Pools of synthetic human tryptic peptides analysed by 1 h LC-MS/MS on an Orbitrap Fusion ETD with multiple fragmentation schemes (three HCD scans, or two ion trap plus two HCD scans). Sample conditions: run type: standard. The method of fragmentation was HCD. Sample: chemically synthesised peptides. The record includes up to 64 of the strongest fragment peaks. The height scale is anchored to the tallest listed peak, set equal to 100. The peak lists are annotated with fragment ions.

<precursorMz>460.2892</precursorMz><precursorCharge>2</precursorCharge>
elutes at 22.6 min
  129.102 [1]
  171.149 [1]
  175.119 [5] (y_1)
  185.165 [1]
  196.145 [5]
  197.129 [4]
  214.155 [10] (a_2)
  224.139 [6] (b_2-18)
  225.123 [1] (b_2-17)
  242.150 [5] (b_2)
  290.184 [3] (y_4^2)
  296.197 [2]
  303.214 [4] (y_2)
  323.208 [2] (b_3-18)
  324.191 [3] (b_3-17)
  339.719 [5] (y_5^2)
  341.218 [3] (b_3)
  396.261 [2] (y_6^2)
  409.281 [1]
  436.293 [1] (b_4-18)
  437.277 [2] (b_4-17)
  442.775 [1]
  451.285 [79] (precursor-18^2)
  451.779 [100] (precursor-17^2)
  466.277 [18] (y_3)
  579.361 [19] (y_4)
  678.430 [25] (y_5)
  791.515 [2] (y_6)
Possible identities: {"QLVIYKR": 0.99}
Mods: none
Formula: C43H74N12O10
Monoisotopic mass: 918.5651 Da
Mass error: -1.3 ppm
Explained intensity: 95%
Backbone bonds with an ion: 6 of 6